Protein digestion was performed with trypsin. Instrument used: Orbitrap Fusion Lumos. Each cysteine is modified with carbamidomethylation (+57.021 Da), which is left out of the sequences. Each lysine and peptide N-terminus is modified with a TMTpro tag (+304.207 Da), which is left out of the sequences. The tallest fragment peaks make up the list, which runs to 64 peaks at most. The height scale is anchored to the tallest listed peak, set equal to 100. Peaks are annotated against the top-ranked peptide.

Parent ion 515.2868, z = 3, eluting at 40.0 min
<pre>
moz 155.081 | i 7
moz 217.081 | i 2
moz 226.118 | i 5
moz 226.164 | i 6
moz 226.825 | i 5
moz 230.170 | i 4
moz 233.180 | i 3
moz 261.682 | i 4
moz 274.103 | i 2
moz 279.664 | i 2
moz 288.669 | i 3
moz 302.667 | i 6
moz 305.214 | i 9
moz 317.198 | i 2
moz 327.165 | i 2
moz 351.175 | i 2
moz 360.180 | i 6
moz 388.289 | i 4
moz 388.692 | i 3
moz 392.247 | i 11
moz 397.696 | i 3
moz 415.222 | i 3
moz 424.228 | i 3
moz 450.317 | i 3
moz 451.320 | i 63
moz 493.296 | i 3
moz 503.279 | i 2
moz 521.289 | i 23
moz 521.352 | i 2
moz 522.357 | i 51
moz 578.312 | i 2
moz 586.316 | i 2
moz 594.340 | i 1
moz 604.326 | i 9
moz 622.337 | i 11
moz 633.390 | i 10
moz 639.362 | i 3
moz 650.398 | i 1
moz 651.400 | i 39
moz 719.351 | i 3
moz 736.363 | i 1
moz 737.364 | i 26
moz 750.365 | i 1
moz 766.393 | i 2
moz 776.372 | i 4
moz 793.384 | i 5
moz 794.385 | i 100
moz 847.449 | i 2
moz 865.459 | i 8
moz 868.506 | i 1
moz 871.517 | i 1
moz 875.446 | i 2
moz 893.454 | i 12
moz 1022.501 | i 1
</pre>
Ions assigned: y1+ +K = 451.320 | y1++ = 226.164 | y2+ +A = 522.357 | y2++ = 261.682 | y3+ +E = 651.400 | b1+ +S = 392.247 | b2+ +E = 521.289 | b3+ +T = 622.337 | b4+ +D = 737.364 | b5+ +G = 794.385 | b6+ +V = 893.454 | b7+ +E = 1022.501 | y3-H2O+ = 633.390 | y3-H2O++ = 317.198 | b2-H2O+ = 503.279 | b3-H2O+ = 604.326 | b4-H2O+ = 719.351 | b5-H2O+ = 776.372 | b6-H2O+ = 875.446 | a2+ = 493.296 | a3+ = 594.340 | a5+ = 766.393 | a6+ = 865.459 | internal TD = 217.081 | internal TDG = 274.103 | cleaved tag = 305.214
Possible peptides:
* SETDGVEAK - 99%
Chemical formula: C53[13C]14H112N12[15N]4O24; Precursor mass error: -0.0 ppm; Share of listed intensity explained: 82%; Bonds covered: 8 of 8; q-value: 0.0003; Precursor neutral mass: 1542.839 Da; Residues the ladder does not order: none